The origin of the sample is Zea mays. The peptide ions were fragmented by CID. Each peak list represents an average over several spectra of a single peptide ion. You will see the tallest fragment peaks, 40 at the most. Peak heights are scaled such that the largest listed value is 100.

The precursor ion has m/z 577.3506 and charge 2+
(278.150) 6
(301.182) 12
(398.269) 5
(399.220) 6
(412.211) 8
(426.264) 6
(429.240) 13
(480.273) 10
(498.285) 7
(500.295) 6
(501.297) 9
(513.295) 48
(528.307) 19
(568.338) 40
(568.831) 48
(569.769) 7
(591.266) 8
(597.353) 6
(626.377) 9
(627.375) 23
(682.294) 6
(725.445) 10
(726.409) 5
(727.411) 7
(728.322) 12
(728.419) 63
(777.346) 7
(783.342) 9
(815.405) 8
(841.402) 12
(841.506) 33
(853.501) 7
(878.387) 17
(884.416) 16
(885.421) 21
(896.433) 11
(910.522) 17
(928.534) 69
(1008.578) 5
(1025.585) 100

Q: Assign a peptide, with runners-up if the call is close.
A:
* KPSITVVQGPK (0.99)

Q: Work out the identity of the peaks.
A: y3+ at 301.182, a4+ at 398.269, PSIT internal at 399.220, y4-NH3+ at 412.211, b4+ at 426.264, y4+ at 429.240, PSITV internal at 498.285, y10++ at 513.295, y5+ at 528.307, precursor-H2O++ at 568.338, precursor-NH3++ at 568.831, PSITVV internal at 597.353, b6+ at 626.377, y6+ at 627.375, b7+ at 725.445, y7+ at 728.419, y8+ at 841.506, b8+ at 853.501, b9+ at 910.522, y9+ at 928.534, y10+ at 1025.585

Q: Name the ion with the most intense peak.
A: You are looking at y10+ at m/z 1025.585, which corresponds to the last 10 residues (PSITVVQGPK), charge 1+.

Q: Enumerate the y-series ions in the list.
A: y3, y4, y5, y6, y7, y8, y9 and y10.

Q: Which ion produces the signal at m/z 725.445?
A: mz=725.445; ion=b7+; description=the first 7 residues (KPSITVV), charge 1+